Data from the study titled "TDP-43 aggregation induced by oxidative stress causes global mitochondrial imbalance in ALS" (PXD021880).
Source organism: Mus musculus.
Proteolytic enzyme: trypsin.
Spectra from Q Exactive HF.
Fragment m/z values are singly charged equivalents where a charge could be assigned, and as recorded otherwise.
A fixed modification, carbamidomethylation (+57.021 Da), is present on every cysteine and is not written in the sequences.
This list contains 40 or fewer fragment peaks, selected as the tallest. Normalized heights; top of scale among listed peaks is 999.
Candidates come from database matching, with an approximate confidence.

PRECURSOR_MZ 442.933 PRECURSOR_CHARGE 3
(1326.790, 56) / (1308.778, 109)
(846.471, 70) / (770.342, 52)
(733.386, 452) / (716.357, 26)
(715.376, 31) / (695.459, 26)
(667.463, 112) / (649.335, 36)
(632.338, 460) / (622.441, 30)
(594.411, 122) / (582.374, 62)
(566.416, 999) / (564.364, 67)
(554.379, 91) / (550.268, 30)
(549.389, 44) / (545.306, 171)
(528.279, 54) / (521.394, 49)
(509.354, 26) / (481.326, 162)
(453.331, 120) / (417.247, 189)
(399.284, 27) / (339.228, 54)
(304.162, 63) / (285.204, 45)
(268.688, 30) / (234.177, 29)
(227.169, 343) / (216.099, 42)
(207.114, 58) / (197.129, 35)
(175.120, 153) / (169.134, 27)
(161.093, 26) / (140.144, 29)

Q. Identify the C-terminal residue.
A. Arginine (R).

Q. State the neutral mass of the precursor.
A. The m/z less the proton mass (1.00728), all multiplied by 3, is 1325.777 Da.

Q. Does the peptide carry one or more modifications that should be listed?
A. No reportable modification.

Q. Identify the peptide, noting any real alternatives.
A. RKPVLTSQLER - 99%

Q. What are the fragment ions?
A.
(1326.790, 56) p / (1308.778, 109) unknown
(846.471, 70) y7 / (770.342, 52) unknown
(733.386, 452) y6 / (716.357, 26) y6-NH3
(715.376, 31) y6-H2O / (695.459, 26) b6
(667.463, 112) a6 / (649.335, 36) unknown
(632.338, 460) y5 / (622.441, 30) unknown
(594.411, 122) b5 / (582.374, 62) unknown
(566.416, 999) a5 / (564.364, 67) unknown
(554.379, 91) unknown / (550.268, 30) unknown
(549.389, 44) unknown / (545.306, 171) y4
(528.279, 54) y4-NH3 / (521.394, 49) unknown
(509.354, 26) unknown / (481.326, 162) b4
(453.331, 120) a4 / (417.247, 189) y3
(399.284, 27) unknown / (339.228, 54) b6-H2O(2+)
(304.162, 63) y2 / (285.204, 45) b2
(268.688, 30) unknown / (234.177, 29) unknown
(227.169, 343) unknown / (216.099, 42) internal-SQ
(207.114, 58) unknown / (197.129, 35) internal-PV
(175.120, 153) y1 / (169.134, 27) internal-PV-CO
(161.093, 26) unknown / (140.144, 29) unknown